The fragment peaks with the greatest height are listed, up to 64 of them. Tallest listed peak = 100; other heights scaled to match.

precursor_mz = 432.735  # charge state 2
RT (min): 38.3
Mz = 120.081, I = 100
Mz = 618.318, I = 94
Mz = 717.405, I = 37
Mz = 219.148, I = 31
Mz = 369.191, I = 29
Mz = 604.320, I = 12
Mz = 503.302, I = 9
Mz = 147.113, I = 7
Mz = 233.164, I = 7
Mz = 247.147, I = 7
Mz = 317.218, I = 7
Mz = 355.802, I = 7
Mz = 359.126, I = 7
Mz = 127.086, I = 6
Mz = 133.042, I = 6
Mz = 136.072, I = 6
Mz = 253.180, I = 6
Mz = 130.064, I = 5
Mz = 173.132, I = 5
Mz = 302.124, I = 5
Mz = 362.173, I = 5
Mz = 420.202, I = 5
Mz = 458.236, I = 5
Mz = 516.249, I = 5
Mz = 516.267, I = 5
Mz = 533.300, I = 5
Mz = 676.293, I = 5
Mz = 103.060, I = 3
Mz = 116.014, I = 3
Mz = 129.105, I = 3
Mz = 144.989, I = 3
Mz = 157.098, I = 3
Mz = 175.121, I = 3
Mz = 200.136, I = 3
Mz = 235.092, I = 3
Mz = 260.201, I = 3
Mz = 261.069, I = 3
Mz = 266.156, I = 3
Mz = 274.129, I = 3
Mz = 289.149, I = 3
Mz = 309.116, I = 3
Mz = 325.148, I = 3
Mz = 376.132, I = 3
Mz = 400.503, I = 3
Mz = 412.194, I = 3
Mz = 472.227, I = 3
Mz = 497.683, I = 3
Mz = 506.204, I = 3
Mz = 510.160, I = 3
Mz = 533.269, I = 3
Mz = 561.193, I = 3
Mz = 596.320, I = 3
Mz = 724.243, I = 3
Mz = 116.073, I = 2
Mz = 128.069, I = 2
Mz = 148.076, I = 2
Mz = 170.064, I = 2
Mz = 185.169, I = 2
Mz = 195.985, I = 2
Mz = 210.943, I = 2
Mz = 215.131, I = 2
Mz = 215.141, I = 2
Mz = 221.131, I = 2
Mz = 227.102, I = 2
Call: FVDWGIK
Match probability: 98%
PTMs: none | Elemental formula: C43H61N9O10 | Bond coverage: 6 of 6 | Stretches of unproven order: none
Fragment ions:
147.11  y1+
260.20  y2+
317.22  y3+
503.30  y4+
618.32  y5+
717.41  y6+
247.15  b2+
362.17  b3+
129.11  y1-H2O+
219.15  a2+
120.08  imm(F)

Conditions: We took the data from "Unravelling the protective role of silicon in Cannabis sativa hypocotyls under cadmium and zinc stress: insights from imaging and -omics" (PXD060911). The sample analysed here came from Cannabis sativa. Conditions of this sample: material: hypocotyl; treatment: cadmium + silicon. Peptides were generated by digestion with trypsin. The instrument in this experiment was TripleTOF 6600; ions were fragmented by CID.